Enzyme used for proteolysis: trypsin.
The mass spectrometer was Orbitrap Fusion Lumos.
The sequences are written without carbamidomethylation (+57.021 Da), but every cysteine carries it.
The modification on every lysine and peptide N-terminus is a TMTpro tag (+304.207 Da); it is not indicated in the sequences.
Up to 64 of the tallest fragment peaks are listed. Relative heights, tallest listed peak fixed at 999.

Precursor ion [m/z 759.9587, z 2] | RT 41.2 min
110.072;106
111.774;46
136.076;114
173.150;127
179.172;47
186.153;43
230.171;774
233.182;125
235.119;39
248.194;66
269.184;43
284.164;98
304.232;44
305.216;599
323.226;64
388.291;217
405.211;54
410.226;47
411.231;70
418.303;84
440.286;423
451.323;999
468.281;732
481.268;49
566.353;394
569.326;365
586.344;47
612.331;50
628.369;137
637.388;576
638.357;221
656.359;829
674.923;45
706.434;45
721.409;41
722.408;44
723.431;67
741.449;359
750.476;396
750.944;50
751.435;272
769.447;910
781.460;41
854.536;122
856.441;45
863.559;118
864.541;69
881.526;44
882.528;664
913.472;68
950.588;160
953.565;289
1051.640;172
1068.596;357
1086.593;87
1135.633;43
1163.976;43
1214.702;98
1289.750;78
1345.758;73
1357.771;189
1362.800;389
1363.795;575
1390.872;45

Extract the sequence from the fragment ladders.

The 2+ precursor ion, m/z 759.9587, has neutral mass 1517.903 Da.

The y series is read from the C-terminus and starts from water plus a proton (19.018):
y1 451.323: +432.305 = K(+304.21)
y2 566.353: +115.030 = D
y3 637.388: +71.035 = A
y4 750.476: +113.088 = L/I
y5 863.559: +113.083 = L/I
y6 950.588: +87.029 = S
y7 1051.640: +101.052 = T
Delta (MH+ - last y): 467.27 = Y with the terminal +304.21

In the b series, reading runs from the N-terminus and begins at a proton (1.007):
b1 468.281: +467.274 = Y with the terminal +304.21
b2 569.326: +101.045 = T
b3 656.359: +87.033 = S
b4 769.447: +113.088 = L/I
b5 882.528: +113.081 = L/I
b6 953.565: +71.037 = A
b7 1068.596: +115.031 = D
Beyond the last b ion, up to the whole peptide (MH+, less water): 432.30 = K(+304.21)

Match: YTSLLADK, calculated mass 1517.895 Da. The masses do not tell L from I, so that choice is not read from the ladders.

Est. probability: 99%
Fragment assignments:
451.323,y1
566.353,y2
637.388,y3
750.476,y4
863.559,y5
950.588,y6
1051.640,y7
468.281,b1
569.326,b2
656.359,b3
769.447,b4
882.528,b5
953.565,b6
1068.596,b7
638.357,b3-H2O
440.286,a1
628.369,a3
741.449,a4
854.536,a5
750.944,precursor-H2O++
136.076,Imm-Y
305.216,cleaved tag